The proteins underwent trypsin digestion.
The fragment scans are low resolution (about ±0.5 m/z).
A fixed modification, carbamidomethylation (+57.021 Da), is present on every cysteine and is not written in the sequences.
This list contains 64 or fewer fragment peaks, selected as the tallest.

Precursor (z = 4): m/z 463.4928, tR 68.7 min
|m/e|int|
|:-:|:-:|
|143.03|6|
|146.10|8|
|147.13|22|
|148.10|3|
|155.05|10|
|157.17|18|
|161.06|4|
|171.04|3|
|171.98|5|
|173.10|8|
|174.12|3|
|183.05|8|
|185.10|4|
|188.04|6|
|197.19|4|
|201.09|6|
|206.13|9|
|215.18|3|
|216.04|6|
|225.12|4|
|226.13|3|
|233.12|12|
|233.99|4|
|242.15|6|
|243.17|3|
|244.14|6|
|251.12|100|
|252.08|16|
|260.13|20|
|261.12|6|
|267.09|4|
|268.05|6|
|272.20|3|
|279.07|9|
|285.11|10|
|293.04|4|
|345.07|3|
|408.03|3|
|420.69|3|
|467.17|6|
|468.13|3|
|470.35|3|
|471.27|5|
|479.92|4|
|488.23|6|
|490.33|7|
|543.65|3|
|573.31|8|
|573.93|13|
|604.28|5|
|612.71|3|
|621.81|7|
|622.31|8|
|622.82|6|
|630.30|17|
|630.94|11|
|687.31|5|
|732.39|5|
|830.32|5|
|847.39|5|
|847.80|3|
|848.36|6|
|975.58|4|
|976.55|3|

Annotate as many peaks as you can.
y1 at 147.13; a2 at 251.12; y2 at 260.13; b2 at 279.07; b3 at 408.03; y4 at 490.33; y5 at 604.28; y11++ at 630.30; y6 at 732.39; y7 at 847.39; y8 at 975.58; y8 iso1 at 976.55

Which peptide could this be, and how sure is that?
DYEALNGLKDKNTELK
Certainty: confident, 99%

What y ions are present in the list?
y1, y2, y4, y5, y6, y7, y8 and y11.

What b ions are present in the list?
b2 and b3.